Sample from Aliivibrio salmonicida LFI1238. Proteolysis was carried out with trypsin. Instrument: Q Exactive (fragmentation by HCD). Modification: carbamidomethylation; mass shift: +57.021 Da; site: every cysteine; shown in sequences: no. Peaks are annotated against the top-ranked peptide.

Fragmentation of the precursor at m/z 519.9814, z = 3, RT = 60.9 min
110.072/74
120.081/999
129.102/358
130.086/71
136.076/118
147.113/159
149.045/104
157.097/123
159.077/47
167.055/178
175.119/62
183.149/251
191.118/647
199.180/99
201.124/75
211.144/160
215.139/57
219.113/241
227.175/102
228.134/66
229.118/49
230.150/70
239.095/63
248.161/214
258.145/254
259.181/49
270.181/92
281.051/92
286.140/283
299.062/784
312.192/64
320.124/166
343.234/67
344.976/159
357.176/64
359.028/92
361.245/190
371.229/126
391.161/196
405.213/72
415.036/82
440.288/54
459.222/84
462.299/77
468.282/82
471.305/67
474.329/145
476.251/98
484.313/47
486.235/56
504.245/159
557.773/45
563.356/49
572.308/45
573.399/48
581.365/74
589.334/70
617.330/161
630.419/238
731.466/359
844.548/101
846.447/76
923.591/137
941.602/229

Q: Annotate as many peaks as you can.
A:
y1 +K: 147.113
y2 +T: 248.161
y3 +L: 361.245
y4 +I: 474.329
y5 +V: 573.399
y6 +G: 630.419
y7 +T: 731.466
y8 +L: 844.548
y9 +P: 941.602
y9^2+: 471.305
b2 +AF: 219.113
b4 +GD: 391.161
b5 +I: 504.245
b6 +L: 617.330
y1-H2O: 129.102
y1-NH3: 130.086
y2-H2O: 230.150
y3-H2O: 343.234
y9-H2O: 923.591
y9-H2O^2+: 462.299
b5-H2O: 486.235
a2: 191.118
a5: 476.251
a6: 589.334
internal GV: 157.097
internal TG: 159.077
internal LP-CO: 183.149
internal IL-CO: 199.180
internal DI-CO: 201.124
internal LP: 211.144
internal LT: 215.139
internal IL: 227.175
internal DI: 229.118
internal TGV: 258.145
internal GVI: 270.181
internal GDI: 286.140
internal PLT: 312.192
internal FGD: 320.124
internal LTGV: 371.229
internal PLTGV: 468.282
internal PLTGVI: 581.365
immonium F: 120.081

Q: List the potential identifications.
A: AFGDILPLTGVILTK, very strong

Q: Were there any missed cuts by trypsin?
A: No missed cleavages.